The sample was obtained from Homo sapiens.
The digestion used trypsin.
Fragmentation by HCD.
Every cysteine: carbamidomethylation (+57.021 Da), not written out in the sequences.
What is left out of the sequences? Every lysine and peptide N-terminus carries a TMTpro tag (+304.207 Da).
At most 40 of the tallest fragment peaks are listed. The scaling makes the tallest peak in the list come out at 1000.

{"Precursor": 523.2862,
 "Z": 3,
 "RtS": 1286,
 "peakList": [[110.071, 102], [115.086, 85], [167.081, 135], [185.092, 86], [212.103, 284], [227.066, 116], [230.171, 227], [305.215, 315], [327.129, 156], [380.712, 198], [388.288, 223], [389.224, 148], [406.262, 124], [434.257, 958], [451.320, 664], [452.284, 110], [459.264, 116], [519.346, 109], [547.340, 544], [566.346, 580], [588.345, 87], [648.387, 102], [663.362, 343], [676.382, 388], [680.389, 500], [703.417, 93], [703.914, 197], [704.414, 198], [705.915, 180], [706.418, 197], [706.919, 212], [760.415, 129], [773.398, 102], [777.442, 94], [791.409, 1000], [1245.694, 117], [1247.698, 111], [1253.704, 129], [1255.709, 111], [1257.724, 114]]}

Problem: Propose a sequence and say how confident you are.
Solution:
#1 EIEDPNDK 99%

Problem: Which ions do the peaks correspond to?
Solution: y1+ +K = 451.320, y2+ +D = 566.346, y3+ +N = 680.389, y4+ +P = 777.442, y4++ = 389.224, b1+ +E = 434.257, b2+ +I = 547.340, b3+ +E = 676.382, b4+ +D = 791.409, y3-NH3+ = 663.362, y4-NH3+ = 760.415, y4-NH3++ = 380.712, b4-H2O+ = 773.398, a1+ = 406.262, a2+ = 519.346, a3+ = 648.387, internal PN = 212.103, internal DPN = 327.129, intact tag = 305.215

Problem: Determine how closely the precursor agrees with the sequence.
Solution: By calculation the m/z is 523.2868, which means an error of -1.2 ppm.

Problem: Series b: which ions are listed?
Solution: b1, b2, b3 and b4.